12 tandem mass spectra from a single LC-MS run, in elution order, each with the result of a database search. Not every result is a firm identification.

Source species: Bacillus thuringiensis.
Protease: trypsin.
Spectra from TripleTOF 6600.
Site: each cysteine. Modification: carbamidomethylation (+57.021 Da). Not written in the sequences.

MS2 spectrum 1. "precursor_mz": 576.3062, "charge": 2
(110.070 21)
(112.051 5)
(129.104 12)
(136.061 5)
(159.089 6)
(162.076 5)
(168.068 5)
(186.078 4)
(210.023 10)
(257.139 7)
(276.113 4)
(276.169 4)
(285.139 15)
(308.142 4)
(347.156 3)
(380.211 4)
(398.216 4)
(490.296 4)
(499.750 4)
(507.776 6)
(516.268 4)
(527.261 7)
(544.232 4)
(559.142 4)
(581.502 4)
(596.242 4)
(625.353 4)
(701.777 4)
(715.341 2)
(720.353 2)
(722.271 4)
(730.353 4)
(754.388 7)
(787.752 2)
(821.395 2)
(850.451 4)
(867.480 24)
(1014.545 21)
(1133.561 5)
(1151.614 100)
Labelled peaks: 625.353: y5, 754.388: y6 +E, 867.480: y7 +I, 1014.545: y8 +F, 507.776: y8^2, 285.139: b2 +HF, 398.216: b3 +I, 527.261: b4 +E, 850.451: y7-NH3, 380.211: b3-H2O, 257.139: a2, 110.070: imm. H
Proposed peptide: HFIEQGHKR
Estimated probability: 75%
Could also be: none close

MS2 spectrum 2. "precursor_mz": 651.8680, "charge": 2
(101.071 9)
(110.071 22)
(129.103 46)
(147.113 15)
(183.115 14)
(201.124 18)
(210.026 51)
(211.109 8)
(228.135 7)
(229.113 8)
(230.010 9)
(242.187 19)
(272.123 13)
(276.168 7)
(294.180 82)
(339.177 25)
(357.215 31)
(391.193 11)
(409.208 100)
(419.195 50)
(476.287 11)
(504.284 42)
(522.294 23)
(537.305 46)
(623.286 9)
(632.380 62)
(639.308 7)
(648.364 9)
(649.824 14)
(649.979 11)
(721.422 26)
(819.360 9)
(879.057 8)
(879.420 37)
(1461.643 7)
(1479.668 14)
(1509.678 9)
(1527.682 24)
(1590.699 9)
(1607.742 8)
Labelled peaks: none made
Proposed peptide: not identified

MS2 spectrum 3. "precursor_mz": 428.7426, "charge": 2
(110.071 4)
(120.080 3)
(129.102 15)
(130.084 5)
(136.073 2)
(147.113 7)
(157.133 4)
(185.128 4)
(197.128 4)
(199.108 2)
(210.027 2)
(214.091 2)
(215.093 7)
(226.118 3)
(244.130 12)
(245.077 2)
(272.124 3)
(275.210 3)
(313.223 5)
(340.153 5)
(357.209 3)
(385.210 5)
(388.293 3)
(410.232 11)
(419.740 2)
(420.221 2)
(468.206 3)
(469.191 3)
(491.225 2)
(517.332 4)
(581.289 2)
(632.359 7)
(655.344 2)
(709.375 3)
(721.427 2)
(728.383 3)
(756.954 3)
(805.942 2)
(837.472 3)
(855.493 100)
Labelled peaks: 147.113: y1 +K, 275.210: y2 +K, 388.293: y3 +I, 517.332: y4 +E, 632.359: y5 +D, 340.153: b3 +(-17.03)-QID, 469.191: b4 +E, 129.102: y1-H2O, 130.084: y1-NH3, 197.128: a2, 419.740: p-H2O^2, 420.221: p-NH3^2
Proposed peptide: (-17.03)-QIDEIKK
Estimated probability: 90%
Could also be: none close
Modified residues: cyclisation to pyroglutamate on the N-terminus | Intensity explained: 23%

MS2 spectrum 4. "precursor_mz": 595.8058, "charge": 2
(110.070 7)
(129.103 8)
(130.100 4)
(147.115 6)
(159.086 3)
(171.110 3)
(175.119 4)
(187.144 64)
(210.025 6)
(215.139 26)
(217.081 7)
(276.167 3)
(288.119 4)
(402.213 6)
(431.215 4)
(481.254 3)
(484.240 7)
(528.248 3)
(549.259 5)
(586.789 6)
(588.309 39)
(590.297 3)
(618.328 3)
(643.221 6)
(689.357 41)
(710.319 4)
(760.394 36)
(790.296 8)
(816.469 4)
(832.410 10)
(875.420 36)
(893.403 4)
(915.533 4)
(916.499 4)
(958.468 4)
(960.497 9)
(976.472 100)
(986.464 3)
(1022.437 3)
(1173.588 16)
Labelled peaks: 175.119: y1 +R, 588.309: y5, 689.357: y6 +T, 760.394: y7 +A, 875.420: y8 +D, 976.472: y9 +T, 215.139: b2 +TL, 431.215: b4 +TD, 958.468: y9-H2O, 484.240: b5-H2O, 187.144: a2, 217.081: internal-TD, 288.119: internal-TDA
Proposed peptide: TLTDATGEVQR
Estimated probability: 98%
Could also be: none close
Modified residues: none | Intensity explained: 72% | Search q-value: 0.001

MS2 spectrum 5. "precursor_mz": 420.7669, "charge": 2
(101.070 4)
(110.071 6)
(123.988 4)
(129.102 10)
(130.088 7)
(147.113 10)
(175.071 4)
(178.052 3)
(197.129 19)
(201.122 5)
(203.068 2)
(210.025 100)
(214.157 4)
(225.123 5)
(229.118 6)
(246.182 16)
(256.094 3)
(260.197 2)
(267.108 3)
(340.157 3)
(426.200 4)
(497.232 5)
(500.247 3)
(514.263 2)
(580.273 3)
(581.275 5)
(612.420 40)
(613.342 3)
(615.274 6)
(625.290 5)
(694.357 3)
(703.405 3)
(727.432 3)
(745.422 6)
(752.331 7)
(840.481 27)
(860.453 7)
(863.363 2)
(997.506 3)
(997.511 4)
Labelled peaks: 147.113: y1 +K, 246.182: y2 +V, 612.420: y5 +PRL, 727.432: y6 +D, 229.118: b2 +ID, 129.102: y1-H2O, 130.088: y1-NH3, 201.122: a2
Proposed peptide: IDPRLVK
Estimated probability: 60%
Could also be: none close

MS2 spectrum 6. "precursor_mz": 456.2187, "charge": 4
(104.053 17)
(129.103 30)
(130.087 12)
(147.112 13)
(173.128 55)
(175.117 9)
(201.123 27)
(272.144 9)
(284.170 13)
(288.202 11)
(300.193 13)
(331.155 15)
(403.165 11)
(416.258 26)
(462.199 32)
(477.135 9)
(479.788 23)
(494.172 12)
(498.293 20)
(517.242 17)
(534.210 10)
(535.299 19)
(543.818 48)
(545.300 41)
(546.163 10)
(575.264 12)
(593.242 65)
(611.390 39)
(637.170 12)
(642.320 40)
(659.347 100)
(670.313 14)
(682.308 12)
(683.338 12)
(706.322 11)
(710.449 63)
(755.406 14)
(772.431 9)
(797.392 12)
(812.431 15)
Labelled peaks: 147.112: y1 +K, 479.788: y8^2, 543.818: y9^2 +Q, 477.135: b4, 637.170: b5 +C, 129.103: y1-H2O, 130.087: y1-NH3, 535.299: y9-NH3^2
Proposed peptide: CDNSCVQGIRDELKK
Estimated probability: 90%
Could also be: none close
Modified residues: only the fixed ones | Intensity explained: 18% | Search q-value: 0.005

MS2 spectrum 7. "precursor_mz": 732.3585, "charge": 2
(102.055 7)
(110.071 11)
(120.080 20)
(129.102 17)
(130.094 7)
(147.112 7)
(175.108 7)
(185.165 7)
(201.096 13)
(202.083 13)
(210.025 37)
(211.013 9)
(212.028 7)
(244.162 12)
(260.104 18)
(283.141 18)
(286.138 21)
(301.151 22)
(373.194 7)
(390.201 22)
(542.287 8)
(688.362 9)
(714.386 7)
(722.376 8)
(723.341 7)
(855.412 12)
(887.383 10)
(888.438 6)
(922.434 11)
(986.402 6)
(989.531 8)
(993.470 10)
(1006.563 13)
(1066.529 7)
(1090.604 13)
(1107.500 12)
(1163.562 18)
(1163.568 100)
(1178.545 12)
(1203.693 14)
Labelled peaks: 1163.568: y10, 202.083: b2 +NS, 301.151: b3 +V, 283.141: b3-H2O, 887.383: b8-H2O, 286.138: internal-DGL, 102.055: imm. E
Proposed peptide: NSVPSQEYDGLVR
Estimated probability: 85%
Could also be: none close
Modified residues: none | Intensity explained: 33% | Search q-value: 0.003

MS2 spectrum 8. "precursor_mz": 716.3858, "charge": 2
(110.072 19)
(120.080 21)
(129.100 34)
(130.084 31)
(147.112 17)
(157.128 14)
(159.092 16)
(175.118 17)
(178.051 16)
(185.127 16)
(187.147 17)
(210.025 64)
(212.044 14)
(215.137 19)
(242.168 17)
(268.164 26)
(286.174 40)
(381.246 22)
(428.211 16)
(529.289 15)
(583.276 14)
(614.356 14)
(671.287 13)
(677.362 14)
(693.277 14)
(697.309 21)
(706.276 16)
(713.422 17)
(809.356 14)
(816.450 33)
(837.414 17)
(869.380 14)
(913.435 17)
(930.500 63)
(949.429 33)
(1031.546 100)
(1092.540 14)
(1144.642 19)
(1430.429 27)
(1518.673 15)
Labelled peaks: none made
Proposed peptide: none found

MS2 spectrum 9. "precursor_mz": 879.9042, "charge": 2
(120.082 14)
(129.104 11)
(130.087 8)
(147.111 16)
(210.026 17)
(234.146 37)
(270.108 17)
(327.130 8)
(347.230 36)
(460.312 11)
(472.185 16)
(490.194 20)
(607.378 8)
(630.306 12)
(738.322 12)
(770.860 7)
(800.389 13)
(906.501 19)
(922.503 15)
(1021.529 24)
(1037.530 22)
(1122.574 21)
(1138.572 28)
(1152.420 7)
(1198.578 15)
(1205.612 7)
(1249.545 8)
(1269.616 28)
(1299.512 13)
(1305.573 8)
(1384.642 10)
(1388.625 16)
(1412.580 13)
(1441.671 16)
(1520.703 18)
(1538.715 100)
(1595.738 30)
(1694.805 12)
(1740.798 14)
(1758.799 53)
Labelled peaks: none made
Proposed peptide: no peptide assigned

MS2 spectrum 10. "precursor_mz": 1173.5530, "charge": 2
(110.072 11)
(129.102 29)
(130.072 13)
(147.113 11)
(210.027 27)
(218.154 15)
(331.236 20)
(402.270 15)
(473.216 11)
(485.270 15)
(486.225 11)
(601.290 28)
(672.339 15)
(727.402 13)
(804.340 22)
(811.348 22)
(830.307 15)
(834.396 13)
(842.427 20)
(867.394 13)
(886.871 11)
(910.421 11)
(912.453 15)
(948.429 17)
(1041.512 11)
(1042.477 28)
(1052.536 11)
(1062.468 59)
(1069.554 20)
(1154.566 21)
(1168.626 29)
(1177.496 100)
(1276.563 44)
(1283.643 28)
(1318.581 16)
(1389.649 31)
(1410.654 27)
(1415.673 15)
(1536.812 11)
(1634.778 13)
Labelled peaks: none made
Proposed peptide: unidentified

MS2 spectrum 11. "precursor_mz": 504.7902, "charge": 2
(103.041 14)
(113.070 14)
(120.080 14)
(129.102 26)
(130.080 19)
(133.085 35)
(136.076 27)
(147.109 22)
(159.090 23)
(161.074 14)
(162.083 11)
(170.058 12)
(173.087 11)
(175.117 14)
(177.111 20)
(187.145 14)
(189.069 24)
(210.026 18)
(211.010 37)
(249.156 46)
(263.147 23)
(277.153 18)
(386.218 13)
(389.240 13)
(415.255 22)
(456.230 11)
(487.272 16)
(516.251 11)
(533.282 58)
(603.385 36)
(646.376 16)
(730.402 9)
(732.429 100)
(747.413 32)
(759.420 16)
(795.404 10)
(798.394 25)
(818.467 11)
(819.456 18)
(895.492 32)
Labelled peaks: 175.117: y1 +R, 603.385: y5, 732.429: y6 +E, 895.492: y7 +Y, 277.153: b2 +LY, 136.076: imm. Y
Proposed peptide: LYETLLTR
Estimated probability: 70%
Could also be: none close

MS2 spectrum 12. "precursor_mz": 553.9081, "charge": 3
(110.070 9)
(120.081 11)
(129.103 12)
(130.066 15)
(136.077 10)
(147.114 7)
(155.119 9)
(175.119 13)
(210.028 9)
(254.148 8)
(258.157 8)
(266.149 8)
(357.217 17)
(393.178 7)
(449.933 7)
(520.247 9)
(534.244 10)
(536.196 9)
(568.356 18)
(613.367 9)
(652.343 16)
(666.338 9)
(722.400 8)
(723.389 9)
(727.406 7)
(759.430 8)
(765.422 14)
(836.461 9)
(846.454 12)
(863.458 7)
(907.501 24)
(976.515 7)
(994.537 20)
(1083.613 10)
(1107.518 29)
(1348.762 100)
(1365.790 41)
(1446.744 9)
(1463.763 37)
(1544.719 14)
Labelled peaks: none made
Proposed peptide: unidentified